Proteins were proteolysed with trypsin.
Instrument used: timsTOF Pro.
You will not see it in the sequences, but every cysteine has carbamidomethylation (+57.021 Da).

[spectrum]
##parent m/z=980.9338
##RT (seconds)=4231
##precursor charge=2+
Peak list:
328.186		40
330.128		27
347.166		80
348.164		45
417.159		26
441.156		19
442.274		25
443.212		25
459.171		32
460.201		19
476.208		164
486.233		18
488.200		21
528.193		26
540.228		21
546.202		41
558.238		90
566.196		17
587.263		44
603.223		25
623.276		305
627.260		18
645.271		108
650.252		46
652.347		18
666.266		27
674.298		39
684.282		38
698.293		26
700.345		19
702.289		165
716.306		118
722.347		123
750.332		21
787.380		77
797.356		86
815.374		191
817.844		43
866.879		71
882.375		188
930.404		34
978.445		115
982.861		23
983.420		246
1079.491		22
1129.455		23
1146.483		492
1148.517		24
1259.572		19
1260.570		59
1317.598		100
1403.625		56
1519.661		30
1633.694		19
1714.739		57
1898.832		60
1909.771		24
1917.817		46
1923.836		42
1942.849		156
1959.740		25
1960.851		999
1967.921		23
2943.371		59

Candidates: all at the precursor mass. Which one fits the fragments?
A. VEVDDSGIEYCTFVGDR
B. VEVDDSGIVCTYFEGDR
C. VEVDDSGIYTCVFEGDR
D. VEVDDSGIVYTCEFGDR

It is C, VEVDDSGIYTCVFEGDR. Matched b and y ions per candidate: 12 for A, 14 for B, 19 for C and 13 for D.

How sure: very strong, 99%
Annotated peaks: 1960.851: p, 1146.483: y(9), 623.276: y(5), 983.420: y(8), 815.374: b(8), 882.375: y(7), 702.289: b(7), 476.208: y(4), 722.347: y(6), 978.445: b(9), 645.271: b(6), 558.238: b(5), 797.356: b(8)-H2O, 347.166: y(3), 787.380: a(8), 866.879: y(15) 2+, 1714.739: y(15)-H2O, 1403.625: y(12), 328.186: b(3), 674.298: a(7), 684.282: b(7)-H2O, 459.171: internal EVDD, 330.128: internal VDD, 417.159: internal VDDS, 443.212: b(4), 1129.455: y(9)-NH3, 1079.491: b(10), 540.228: b(5)-H2O, 1259.572: y(10), 1633.694: y(14), 627.260: b(6)-H2O